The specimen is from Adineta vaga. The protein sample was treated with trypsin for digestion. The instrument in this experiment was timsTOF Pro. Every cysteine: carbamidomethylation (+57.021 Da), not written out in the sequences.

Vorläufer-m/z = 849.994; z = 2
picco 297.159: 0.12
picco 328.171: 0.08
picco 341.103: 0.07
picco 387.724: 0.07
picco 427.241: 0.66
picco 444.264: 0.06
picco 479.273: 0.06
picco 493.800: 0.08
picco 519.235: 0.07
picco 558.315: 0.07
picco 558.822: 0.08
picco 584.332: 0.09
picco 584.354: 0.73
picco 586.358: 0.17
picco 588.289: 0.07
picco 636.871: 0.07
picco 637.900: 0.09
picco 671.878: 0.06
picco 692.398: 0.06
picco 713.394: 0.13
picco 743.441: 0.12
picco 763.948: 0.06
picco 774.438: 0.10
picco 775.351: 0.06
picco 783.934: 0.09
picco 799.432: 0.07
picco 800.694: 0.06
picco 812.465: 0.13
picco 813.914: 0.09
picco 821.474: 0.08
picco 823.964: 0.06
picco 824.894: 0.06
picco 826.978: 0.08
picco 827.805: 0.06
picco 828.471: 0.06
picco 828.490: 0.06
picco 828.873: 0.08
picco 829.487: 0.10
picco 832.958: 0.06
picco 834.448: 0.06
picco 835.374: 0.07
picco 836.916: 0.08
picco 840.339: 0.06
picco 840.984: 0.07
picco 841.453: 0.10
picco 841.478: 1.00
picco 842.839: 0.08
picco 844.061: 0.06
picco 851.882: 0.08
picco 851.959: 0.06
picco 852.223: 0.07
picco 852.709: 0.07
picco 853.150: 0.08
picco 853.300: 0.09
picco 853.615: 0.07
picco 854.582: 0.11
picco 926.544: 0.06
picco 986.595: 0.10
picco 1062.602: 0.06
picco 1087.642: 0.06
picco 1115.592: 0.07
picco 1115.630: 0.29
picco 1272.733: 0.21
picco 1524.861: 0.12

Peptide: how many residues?
15 residues in total.

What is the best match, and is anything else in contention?
VNGRPLHLVEPQALR (0.99)

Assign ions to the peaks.
841.478 prec-NH3++
584.354 y5
427.241 b4
1115.630 b10
1272.733 y11
812.465 y7
713.394 y6
743.441 y13++
1524.861 b14
774.438 b7
986.595 b9
558.822 b10++ M+1
328.171 internal NGR
493.800 b9++
840.984 prec-H2O++
558.315 b10++
636.871 y11++
387.724 b7++
1087.642 a10
444.264 b8++
1062.602 y9

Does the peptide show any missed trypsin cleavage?
No missed sites.

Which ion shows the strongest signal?
That peak, m/z 841.478, is prec-NH3++: the whole peptide after loss of ammonia.